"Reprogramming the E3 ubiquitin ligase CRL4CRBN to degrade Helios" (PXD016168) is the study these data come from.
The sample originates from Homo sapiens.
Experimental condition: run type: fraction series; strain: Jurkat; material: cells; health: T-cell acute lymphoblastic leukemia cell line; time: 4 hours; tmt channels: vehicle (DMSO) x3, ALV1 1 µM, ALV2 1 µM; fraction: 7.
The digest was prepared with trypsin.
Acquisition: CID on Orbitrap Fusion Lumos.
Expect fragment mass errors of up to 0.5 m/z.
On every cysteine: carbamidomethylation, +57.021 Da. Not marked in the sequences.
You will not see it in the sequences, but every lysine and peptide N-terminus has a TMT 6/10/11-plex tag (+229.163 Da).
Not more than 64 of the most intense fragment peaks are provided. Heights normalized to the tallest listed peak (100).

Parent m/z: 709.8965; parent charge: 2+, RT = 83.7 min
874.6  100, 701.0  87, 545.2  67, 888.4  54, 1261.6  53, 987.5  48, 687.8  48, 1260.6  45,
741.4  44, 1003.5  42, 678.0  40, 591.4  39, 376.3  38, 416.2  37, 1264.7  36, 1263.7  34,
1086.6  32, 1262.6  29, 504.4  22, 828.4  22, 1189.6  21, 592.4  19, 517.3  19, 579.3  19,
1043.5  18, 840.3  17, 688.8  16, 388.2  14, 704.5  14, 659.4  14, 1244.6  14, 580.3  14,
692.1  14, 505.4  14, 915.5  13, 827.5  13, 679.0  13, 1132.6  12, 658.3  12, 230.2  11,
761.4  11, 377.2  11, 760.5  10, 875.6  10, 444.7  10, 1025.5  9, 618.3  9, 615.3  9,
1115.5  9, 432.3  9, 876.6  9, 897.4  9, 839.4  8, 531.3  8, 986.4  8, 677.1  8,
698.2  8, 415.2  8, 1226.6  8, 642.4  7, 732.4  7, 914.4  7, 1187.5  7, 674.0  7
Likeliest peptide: GEEPVFVVTGR
Confidence: confident, 99%
Modified residues: only the fixed ones; Precursor mass error: +1.1 ppm; Matched intensity: 46%; Cleavages seen: 10 of 10; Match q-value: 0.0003; Protein's organism: Homo sapiens; Measured neutral mass: 1417.778 Da
Ions assigned: y4 at 432.3, y5 at 531.3, y8 at 874.6, y9 at 1003.5, y10 at 1132.6, b2 at 416.2, b3 at 545.2, b4 at 642.4, b5 at 741.4, b6 at 888.4, b7 at 987.5, b8 at 1086.6, b9 at 1187.5, b10 at 1244.6, y4-NH3 at 415.2, y7-NH3 at 760.5, y9-NH3 at 986.4, y10-NH3 at 1115.5, b10-H2O at 1226.6, a2 at 388.2, a3 at 517.3, parent-H2O++ at 701.0, y8 M+1 at 875.6